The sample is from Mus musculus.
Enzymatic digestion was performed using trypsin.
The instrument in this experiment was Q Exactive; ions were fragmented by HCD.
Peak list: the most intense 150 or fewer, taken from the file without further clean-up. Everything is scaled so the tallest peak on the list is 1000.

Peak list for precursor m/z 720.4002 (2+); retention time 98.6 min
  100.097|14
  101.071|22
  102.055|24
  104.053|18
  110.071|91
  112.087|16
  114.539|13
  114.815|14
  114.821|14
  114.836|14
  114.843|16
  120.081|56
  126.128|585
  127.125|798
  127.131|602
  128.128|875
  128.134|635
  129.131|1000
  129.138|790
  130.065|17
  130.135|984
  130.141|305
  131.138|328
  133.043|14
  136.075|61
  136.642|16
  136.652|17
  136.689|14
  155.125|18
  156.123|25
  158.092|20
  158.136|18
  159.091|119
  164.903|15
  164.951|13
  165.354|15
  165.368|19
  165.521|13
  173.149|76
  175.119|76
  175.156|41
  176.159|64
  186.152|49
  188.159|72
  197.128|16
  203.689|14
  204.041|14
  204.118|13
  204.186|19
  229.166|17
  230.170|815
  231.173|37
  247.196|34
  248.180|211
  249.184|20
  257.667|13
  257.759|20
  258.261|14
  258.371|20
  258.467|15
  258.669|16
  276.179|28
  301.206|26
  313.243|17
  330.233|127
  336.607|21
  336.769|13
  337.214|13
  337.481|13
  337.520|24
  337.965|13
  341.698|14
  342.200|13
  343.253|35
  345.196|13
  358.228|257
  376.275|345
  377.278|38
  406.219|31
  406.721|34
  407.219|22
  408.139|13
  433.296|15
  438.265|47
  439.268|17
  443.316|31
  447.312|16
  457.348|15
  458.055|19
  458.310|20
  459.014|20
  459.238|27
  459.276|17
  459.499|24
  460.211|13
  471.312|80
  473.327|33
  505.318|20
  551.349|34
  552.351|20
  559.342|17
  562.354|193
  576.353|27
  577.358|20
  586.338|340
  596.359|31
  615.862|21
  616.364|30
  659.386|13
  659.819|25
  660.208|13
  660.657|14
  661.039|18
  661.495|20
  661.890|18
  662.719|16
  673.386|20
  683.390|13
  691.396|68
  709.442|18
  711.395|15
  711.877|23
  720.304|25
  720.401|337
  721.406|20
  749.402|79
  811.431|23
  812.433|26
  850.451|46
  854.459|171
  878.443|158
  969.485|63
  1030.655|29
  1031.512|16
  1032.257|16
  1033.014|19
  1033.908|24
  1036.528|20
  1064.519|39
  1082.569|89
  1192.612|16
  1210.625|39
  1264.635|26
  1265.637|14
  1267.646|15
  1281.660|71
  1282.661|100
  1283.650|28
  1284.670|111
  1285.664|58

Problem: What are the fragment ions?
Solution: {"101.071": "imm. Q", "102.055": "imm. E", "126.128": "tag reporter", "127.125": "tag reporter", "127.131": "tag reporter", "128.128": "tag reporter", "128.134": "tag reporter", "129.131": "tag reporter", "129.138": "tag reporter", "130.135": "tag reporter", "130.141": "tag reporter", "131.138": "tag reporter", "136.075": "imm. Y", "159.091": "imm. W", "230.170": "whole tag", "231.173": "whole tag iso1", "330.233": "a1", "358.228": "b1", "376.275": "y1", "377.278": "y1 iso1", "408.139": "int DYE", "443.316": "a2", "471.312": "b2", "562.354": "y2", "586.338": "b3", "673.386": "y3-H2O", "691.396": "y3", "711.395": "parent-H2O++", "720.401": "parent++", "721.406": "a4", "749.402": "b4", "850.451": "a5", "854.459": "y4", "878.443": "b5", "969.485": "y5", "1036.528": "a6", "1064.519": "b6", "1082.569": "y6"}

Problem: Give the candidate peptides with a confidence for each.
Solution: {"(tmt)-QLDYEWK(tmt)": "99%"}

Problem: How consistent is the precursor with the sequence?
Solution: The expected m/z is 720.4004, making the error -0.3 ppm.

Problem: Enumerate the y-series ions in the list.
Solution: y1, y2, y3, y4, y5 and y6.